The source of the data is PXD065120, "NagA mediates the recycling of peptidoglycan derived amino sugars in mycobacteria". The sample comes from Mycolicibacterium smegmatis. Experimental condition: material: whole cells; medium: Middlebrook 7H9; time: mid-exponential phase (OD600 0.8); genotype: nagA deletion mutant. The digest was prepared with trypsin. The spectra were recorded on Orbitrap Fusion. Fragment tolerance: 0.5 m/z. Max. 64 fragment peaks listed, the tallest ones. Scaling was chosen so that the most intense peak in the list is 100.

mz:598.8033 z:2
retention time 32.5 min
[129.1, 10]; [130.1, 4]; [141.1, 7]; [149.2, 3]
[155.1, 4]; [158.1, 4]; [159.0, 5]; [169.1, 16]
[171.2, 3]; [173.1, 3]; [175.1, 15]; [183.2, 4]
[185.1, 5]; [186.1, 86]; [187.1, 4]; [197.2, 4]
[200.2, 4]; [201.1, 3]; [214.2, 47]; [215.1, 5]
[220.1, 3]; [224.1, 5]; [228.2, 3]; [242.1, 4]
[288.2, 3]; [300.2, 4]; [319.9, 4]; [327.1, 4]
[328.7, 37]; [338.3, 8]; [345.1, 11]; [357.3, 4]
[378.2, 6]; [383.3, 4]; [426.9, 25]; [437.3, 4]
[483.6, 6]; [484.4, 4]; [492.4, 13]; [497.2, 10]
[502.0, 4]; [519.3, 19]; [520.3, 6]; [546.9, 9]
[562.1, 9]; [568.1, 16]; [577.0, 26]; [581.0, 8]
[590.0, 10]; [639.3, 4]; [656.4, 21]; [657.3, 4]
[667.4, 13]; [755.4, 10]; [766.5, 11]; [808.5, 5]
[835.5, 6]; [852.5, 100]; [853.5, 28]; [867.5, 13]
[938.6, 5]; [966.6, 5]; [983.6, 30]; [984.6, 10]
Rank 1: NVMPVHGTWR 99%
Modified residues: none | Calculated mass: 1195.5920 Da | Precursor error: +0.0 ppm | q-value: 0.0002 | Protein match: Ribonuclease J (rnj, A0QVT2) | Residues: 392-401 | Organism: Mycolicibacterium smegmatis
Peak assignments:
158.1 y1-NH3
175.1 y1
186.1 a2
197.2 b2-NH3
214.2 b2
327.1 b3-H2O
328.7 y5^2+
345.1 b3
378.2 y6^2+
426.9 y7^2+
492.4 y8^2+
519.3 y4
520.3 y4 M+1
590.0 precursor-H2O^2+
639.3 y5-NH3
656.4 y5
657.3 y5 M+1
755.4 y6
808.5 a8
835.5 y7-NH3
852.5 y7
853.5 y7 M+1
966.6 y8-NH3
983.6 y8
984.6 y8 M+1